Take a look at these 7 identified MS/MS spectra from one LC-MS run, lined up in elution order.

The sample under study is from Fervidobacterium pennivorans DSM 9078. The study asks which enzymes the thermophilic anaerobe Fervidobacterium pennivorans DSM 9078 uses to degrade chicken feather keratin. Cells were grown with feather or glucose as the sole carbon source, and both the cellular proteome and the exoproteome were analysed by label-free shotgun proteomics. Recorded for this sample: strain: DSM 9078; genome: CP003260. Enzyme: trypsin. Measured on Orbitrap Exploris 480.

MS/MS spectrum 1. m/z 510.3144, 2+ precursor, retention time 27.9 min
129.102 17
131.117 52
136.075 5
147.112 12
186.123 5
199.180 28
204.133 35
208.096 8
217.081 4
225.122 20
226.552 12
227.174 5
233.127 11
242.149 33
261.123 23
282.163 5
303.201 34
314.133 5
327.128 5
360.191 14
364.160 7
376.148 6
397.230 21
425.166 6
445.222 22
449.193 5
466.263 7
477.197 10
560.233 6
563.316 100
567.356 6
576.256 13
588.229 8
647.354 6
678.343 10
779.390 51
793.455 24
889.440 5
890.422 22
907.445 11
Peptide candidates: {"IIPEHIVAK": 0.90}
What each peak is: 147.112 = y1; 567.356 = y5; 793.455 = y7; 397.230 = y7++; 227.174 = b2; 129.102 = y1-H2O; 199.180 = a2
Probably mixed in: IQTDPYVGK, charge 2, m/z 510.77; its peaks: 204.133 = y2; 242.149 = b2; 303.201 = y3; 466.263 = y4; 563.316 = y5; 678.343 = y6; 779.390 = y7; 907.445 = y8

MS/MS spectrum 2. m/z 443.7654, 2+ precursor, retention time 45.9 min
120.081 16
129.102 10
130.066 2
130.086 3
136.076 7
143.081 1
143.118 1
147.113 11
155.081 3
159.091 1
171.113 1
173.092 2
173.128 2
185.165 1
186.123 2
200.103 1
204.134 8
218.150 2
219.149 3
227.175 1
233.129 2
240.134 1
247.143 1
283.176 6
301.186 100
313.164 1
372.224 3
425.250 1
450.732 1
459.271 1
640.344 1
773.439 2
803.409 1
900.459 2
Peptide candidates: {"LGDVLIEK": 0.90}
What each peak is: 147.113 = y1; 773.439 = y7; 171.113 = b2; 129.102 = y1-H2O; 130.086 = y1-NH3; 143.118 = a2

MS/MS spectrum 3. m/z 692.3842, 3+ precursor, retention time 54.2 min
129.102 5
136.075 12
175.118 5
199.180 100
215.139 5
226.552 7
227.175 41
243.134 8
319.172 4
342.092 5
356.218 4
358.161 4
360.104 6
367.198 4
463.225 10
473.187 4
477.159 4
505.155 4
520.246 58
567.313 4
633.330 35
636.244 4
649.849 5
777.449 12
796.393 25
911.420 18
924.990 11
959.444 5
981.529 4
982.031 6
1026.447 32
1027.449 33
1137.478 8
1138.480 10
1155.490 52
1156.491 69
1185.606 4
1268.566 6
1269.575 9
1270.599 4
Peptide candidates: {"IIEEERETGKLPISLYGK": 0.90}
What each peak is: 367.198 = y3; 567.313 = y5; 777.449 = y7; 924.990 = y16++; 981.529 = y17++; 227.175 = b2; 356.218 = b3; 1185.606 = b10; 649.849 = b11++; 129.102 = y1-H2O; 199.180 = a2; 215.139 = internal IE-CO; 243.134 = internal IE; 136.075 = immonium Y; 982.031 = y17++ 13C
Probably mixed in: LLEDDYLGGSGSR, charge 2, m/z 691.33; its peaks: 175.118 = y1; 319.172 = y3; 463.225 = y5; 520.246 = y6; 633.330 = y7; 796.393 = y8; 911.420 = y9; 1026.447 = y10; 1155.490 = y11; 1268.566 = y12

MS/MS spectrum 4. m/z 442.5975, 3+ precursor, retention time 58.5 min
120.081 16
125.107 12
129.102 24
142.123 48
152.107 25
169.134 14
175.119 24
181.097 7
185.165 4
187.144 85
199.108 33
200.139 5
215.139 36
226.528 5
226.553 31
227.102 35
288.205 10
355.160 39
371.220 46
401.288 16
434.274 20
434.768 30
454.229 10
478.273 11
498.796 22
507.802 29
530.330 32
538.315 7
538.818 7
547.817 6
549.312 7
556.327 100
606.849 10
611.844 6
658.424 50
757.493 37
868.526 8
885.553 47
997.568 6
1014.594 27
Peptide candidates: {"LTPEQVKEILR": 0.99}
What each peak is: 175.119 = y1; 288.205 = y2; 401.288 = y3; 530.330 = y4; 658.424 = y5; 757.493 = y6; 885.553 = y7; 1014.594 = y8; 507.802 = y8++; 556.327 = y9++; 371.220 = y9+++; 606.849 = y10++; 215.139 = b2; 868.526 = y7-NH3; 434.274 = y7-H2O++; 434.768 = y7-NH3++; 997.568 = y8-NH3; 498.796 = y8-H2O++; 547.817 = y9-NH3++; 187.144 = a2; 181.097 = internal TP-H2O; 199.108 = internal TP; 227.102 = internal PE; 355.160 = internal PEQ; 454.229 = internal PEQV

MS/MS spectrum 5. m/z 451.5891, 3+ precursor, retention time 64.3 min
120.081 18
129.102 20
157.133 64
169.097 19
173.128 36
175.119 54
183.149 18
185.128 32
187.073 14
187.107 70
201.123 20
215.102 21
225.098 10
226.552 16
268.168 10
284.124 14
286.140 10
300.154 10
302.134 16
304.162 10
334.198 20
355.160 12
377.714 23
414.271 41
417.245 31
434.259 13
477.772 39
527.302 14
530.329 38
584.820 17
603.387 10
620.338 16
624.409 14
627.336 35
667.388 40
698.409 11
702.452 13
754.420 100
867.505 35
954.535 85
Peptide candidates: {"IADVSLSHILER": 0.99}
What each peak is: 175.119 = y1; 304.162 = y2; 417.245 = y3; 530.329 = y4; 667.388 = y5; 334.198 = y5++; 754.420 = y6; 377.714 = y6++; 867.505 = y7; 434.259 = y7++; 954.535 = y8; 477.772 = y8++; 527.302 = y9++; 584.820 = y10++; 620.338 = y11++; 185.128 = b2; 300.154 = b3; 157.133 = a2; 169.097 = internal VS-H2O; 173.128 = internal SL-CO; 187.107 = internal VS; 201.123 = internal SL; 215.102 = internal DV; 225.098 = internal SH; 284.124 = internal DVS-H2O; 286.140 = internal ADV; 302.134 = internal DVS

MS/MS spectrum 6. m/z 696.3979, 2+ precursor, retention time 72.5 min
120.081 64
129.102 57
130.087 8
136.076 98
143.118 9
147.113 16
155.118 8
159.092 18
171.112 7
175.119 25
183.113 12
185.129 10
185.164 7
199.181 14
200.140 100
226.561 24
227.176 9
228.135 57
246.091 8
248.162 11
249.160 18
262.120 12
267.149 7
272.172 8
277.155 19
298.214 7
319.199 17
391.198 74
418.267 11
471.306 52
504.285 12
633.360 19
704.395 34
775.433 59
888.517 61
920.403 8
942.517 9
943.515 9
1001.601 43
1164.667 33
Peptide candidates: {"NLYLLAASQVATK": 0.99}
What each peak is: 147.113 = y1; 248.162 = y2; 319.199 = y3; 418.267 = y4; 633.360 = y6; 704.395 = y7; 775.433 = y8; 888.517 = y9; 1001.601 = y10; 1164.667 = y11; 228.135 = b2; 391.198 = b3; 504.285 = b4; 129.102 = y1-H2O; 130.087 = y1-NH3; 200.140 = a2; 143.118 = internal VA-CO; 171.112 = internal VA; 185.129 = internal LA; 199.181 = internal LL-CO; 227.176 = internal LL; 249.160 = internal LY-CO; 277.155 = internal LY; 298.214 = internal LLA; 136.076 = immonium Y

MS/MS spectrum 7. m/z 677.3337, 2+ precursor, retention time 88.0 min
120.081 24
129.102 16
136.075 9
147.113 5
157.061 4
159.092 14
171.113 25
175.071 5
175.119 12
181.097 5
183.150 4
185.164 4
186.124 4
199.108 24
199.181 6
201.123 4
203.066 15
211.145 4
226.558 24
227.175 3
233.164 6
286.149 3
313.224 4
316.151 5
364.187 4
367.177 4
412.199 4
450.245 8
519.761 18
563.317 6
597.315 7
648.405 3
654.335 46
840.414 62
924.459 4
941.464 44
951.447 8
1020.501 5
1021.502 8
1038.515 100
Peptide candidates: {"SDIPTWGFFQR": 0.99}
What each peak is: 175.119 = y1; 450.245 = y3; 597.315 = y4; 654.335 = y5; 840.414 = y6; 941.464 = y7; 1038.515 = y8; 519.761 = y8++; 203.066 = b2; 316.151 = b3; 286.149 = y2-NH3; 412.199 = y6-NH3++; 1020.501 = y8-H2O; 175.071 = a2; 171.113 = internal PT-CO; 181.097 = internal PT-H2O; 183.150 = internal IP-CO; 199.108 = internal PT; 211.145 = internal IP; 120.081 = immonium F; 159.092 = immonium W